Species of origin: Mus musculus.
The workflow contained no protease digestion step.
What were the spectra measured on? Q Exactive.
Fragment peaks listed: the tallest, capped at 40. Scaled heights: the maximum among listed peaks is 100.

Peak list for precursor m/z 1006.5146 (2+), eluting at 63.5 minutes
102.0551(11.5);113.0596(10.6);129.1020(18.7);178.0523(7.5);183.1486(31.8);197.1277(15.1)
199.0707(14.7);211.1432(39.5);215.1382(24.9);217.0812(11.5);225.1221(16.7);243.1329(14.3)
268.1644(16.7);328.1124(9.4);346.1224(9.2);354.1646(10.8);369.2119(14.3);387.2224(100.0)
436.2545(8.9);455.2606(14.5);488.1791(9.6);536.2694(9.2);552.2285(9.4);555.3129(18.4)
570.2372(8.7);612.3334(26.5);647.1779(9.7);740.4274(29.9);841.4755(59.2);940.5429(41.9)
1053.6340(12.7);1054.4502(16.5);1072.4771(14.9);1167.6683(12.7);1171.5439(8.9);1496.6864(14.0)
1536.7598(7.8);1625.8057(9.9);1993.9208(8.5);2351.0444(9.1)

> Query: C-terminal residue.
T, that is, threonine.

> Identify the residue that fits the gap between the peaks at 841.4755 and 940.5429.
Gap 99.0674: valine (V), residue mass 99.0684.

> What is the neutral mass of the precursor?
A neutral mass of 2011.015 Da follows from (m/z − 1.00728) × 2.

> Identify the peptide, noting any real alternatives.
EIESEEQNLVTKGPAPLGT
Confidence: 0.98
Close rivals: nothing close

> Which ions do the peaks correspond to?
a1+	102.0551
PL-CO internal	183.1486
ES-H2O internal	199.0707
PL internal	211.1432
a2+	215.1382
ES internal	217.0812
b2-H2O+	225.1221
b2+	243.1329
PLG internal	268.1644
ESE-H2O internal	328.1124
ESE internal	346.1224
b3-H2O+	354.1646
y4-H2O+	369.2119
y4+	387.2224
PAPLG internal	436.2545
QNLV internal	455.2606
y6+	555.3129
b5-H2O+	570.2372
y7+	612.3334
y8+	740.4274
y9+	841.4755
y10+	940.5429
y11+	1053.6340
b9+	1072.4771
y12+	1167.6683
b10+	1171.5439
b14-H2O+	1536.7598
b15+	1625.8057

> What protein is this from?
Delta(14)-sterol reductase LBR (Lbr, Q3U9G9), residues 189 to 207.

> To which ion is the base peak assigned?
That peak, m/z 387.2224, is y4+: the last 4 residues (PLGT), charge 1+.

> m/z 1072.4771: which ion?
Identity of m/z 1072.4771: b9+ - the first 9 residues (EIESEEQNL), charge 1+.